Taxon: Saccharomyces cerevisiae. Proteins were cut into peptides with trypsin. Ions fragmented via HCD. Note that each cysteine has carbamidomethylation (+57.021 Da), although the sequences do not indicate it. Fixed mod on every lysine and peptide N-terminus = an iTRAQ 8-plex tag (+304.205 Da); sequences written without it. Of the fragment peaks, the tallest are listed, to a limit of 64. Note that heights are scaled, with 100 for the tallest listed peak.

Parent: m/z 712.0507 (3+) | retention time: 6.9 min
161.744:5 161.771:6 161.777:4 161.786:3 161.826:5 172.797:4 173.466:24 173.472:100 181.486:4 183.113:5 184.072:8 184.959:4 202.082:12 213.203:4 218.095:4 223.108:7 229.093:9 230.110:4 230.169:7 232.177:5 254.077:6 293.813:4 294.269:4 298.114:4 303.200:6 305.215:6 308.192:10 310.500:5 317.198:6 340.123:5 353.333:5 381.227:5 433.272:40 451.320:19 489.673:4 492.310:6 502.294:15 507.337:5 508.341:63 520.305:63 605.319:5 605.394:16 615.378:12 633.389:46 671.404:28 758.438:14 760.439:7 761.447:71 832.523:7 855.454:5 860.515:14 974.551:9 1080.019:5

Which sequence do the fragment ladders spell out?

Precursor m/z 712.0507, charge 3+, neutral mass 2133.130 Da.

y series (read from the C-terminus; start 19.018, water plus a proton):
y1 451.320: +432.302 = K(+304.21)
y2 508.341: +57.021 = G
y3 671.404: +163.063 = Y
y4 758.438: +87.034 = S
Remainder from the last y ion to MH+: 1375.70 = residues left unassigned

b series read N-terminus first; origin at a proton (1.007):
b1 433.272: +432.265 = Q with the terminal +304.21
b2 520.305: +87.033 = S
b3 633.389: +113.084 = L/I
b4 761.447: +128.058 = Q
b5 860.515: +99.068 = V
b6 974.551: +114.036 = N

Joining the ladders at b 974.551 and y 758.438: 402.16 = residues left unassigned

The steps fix QSLQVN[402.16 Da]SYGK, where a mass stands for residues that they leave open. L = Leu or Ile.

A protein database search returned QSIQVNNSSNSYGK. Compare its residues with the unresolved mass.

NSSN accounts for the 402.16 gap (calc. 402.150).
Whole peptide: calculated 2133.128 Da, measured 2133.130.

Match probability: 0.99
Peak identities:
- y1, 451.320
- y2, 508.341
- y3, 671.404
- y4, 758.438
- b1, 433.272
- b2, 520.305
- b3, 633.389
- b4, 761.447
- b5, 860.515
- b6, 974.551
- y5-NH3, 855.454
- b2-H2O, 502.294
- b3-H2O, 615.378
- a2, 492.310
- a3, 605.394
- a5, 832.523
- int NS-H2O, 184.072
- int NS, 202.082
- int NN, 229.093
- intact tag, 305.215